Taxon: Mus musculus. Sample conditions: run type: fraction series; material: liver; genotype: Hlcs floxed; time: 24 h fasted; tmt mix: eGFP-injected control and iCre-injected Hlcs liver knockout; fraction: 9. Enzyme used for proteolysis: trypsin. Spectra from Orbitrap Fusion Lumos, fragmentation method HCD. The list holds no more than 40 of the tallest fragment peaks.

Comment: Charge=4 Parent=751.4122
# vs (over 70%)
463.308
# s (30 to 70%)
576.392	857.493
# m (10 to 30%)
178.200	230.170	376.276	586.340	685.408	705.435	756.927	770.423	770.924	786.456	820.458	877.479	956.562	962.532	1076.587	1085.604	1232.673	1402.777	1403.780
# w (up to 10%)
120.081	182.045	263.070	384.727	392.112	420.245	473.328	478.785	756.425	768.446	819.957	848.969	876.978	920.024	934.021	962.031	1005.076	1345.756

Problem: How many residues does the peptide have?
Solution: The peptide has 25 residues.

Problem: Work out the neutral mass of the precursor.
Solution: Applying (m/z − 1.00728) × 4 yields 3001.620 Da.

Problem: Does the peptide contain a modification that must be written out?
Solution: Yes, this peptide carries a TMT 6/10/11-plex tag on the N-terminus, oxidation on M21 and a TMT 6/10/11-plex tag on K25.

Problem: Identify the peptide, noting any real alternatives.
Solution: (tmt)-LGADVTAVEFLGHVGGIGIDM(ox)EISK(tmt), very strong, 98%

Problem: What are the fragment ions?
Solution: 120.081: imm(F); 230.170: intact tag; 263.070: int DM(ox); 376.276: y1; 392.112: int DM(ox)E; 463.308: y2; 576.392: y3; 586.340: b4; 685.408: b5; 705.435: y4; 768.446: b6-H2O; 770.423: b13²⁺; 770.924: b13²⁺+i; 786.456: b6; 819.957: b14²⁺; 820.458: b14²⁺+i; 857.493: b7; 876.978: b16²⁺; 877.479: y15-NH3²⁺; 956.562: b8; 962.031: b18²⁺; 962.532: b18²⁺+i; 1085.604: b9; 1232.673: b10; 1345.756: b11; 1402.777: b12; 1403.780: b12+i